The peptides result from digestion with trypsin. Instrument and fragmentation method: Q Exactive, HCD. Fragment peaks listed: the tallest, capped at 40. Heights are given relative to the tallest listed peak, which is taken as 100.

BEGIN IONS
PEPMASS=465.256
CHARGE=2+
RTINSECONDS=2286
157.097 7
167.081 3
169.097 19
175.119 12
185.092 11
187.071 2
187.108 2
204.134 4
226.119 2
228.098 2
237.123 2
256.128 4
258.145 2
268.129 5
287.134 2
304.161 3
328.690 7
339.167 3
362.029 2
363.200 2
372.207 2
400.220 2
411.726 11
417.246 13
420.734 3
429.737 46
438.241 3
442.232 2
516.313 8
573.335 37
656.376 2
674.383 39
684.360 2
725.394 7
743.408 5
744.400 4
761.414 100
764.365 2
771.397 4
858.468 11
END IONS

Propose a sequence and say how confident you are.
APSTGVIER, probability 99%

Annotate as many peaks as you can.
y1	175.12
y2	304.16
y3	417.25
y4	516.31
y5	573.34
y6	674.38
y7	761.41
y8	858.47
y8++	429.74
b2	169.10
b3	256.13
y2-NH3	287.13
y3-NH3	400.22
y6-H2O	656.38
y6-H2O++	328.69
y7-H2O	743.41
y7-H2O++	372.21
y8-H2O++	420.73
b4-H2O	339.17
int GV	157.10
int PS-H2O	167.08
int PS	185.09
int TGV	258.15
int PSTGV	442.23